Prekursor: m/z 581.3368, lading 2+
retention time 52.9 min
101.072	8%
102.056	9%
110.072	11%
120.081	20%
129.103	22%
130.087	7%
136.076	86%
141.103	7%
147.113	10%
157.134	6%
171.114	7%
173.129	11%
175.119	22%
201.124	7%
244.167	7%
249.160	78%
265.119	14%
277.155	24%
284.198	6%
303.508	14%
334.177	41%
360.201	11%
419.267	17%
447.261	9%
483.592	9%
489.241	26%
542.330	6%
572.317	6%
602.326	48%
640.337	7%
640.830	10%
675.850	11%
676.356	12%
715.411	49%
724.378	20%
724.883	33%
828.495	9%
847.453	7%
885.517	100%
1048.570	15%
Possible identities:
- LYGLLLEQGR 99%
Mods: none
Chemical formula: C53H88N14O15
Cleavages seen: 7 of 9
Precursor neutral mass: 1160.659 Da
Peaks accounted for:
y_1	175.119
y_3	360.201
y_4	489.241
y_5	602.326
y_6	715.411
y_7	828.495
y_8	885.517
b_2	277.155
b_3	334.177
b_4	447.261
b_5-18	542.330
a_2	249.160
a_4	419.267
internal-GL	171.114
internal-GLL	284.198
Q immonium	101.072
E immonium	102.056
Y immonium	136.076

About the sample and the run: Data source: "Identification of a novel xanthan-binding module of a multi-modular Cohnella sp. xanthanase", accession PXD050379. Taxon: Cohnella sp. Recorded for this sample: strain: 56 VKM B-36720; genome: JAZDQE000000000; material: culture supernatant (secretome); extract: in-gel tryptic digest. The digesting enzyme was trypsin. For these measurements the instrument was Q Exactive HF and fragmentation was done by HCD.